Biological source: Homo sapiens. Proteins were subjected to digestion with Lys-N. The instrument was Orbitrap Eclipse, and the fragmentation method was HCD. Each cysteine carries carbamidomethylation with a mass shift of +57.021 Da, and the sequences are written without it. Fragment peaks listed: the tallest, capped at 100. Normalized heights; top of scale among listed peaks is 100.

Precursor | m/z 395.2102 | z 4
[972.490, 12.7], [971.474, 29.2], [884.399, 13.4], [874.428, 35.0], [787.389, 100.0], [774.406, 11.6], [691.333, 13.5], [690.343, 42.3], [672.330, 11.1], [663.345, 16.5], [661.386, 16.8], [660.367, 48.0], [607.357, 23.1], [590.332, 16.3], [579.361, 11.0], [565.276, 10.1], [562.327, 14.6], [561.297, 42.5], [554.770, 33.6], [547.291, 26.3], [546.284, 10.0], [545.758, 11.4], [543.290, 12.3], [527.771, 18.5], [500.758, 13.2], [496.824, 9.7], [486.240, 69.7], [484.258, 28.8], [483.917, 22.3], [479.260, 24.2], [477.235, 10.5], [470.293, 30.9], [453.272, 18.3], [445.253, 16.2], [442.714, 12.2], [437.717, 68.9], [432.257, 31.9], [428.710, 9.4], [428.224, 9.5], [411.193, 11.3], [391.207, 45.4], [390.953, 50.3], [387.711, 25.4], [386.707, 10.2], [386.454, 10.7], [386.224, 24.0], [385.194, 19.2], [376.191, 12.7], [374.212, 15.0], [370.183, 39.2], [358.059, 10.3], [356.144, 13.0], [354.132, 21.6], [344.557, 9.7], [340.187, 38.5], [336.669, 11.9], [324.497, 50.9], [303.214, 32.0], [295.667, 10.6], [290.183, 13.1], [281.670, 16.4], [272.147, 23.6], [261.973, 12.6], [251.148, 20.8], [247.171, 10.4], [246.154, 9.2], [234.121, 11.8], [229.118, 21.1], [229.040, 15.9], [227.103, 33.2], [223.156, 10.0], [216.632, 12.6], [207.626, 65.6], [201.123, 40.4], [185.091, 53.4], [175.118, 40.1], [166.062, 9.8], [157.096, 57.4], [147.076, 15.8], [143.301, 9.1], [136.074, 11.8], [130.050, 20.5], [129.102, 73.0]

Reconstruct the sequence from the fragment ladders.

Precursor m/z = 395.2102, charge = 4+, neutral mass = 1576.812 Da.

The y-ion series, read from the C-terminus, with a start of 19.018 (water plus a proton):
y1 175.118: +156.100 = R
y2 303.214: +128.096 = K
y3 432.257: +129.043 = E
y4 561.297: +129.040 = E
y5 690.343: +129.046 = E
y6 787.389: +97.046 = P
y7 874.428: +87.039 = S
y8 971.474: +97.046 = P
MH+ exceeds the last y ion by 606.34, corresponding to an open gap

b ions: N-terminus first, starting mass one proton (1.007):
b? 470.293: +469.286 = an open gap
b? 607.357: +137.064 = H

So far the sequence reads <gap 469.286>HPSPEEEKR, with masses in place of the unread parts.

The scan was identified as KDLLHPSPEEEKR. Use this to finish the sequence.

469.286: KDLL, 469.290 by calculation
The peptide's calculated mass is 1576.821 Da.

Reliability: secure
Peak assignments: y6 787.389; y8++ 486.240; y7++ 437.717; y3-H2O++ 207.626; int PS-CO 157.096; int PS 185.091; y8+++ 324.497; precursor-NH3++++ 390.953; precursor-NH3++++ isotope 391.207; y4 561.297; y5 690.343; int DL-CO 201.123; y1 175.118; y9+++ 370.183; b3-NH3 340.187; y7 874.428; y9++ 554.770; b2-NH3 227.103; y2 303.214; y3 432.257; b4 470.293; y8 971.474; b7-NH3++ 387.711; int DLLH 479.260; y4-H2O++ 272.147; b5 607.357; y12+++ 483.917; int DL 229.118; int LH 251.148; y6-H2O++ 385.194; b4-NH3 453.272; b5-NH3 590.332; b9-NH3++ 500.758; int PEE 356.144; y3++ 216.632; y4-H2O 543.290; y5-H2O++ 336.669; b7-NH3 774.406; y9-H2O++ 545.758; y5-H2O 672.330; a5 579.361; b5-NH3++ 295.667; y8-H2O++ 477.235; b10-NH3++ 565.276; int LH-CO 223.156; y7-H2O++ 428.710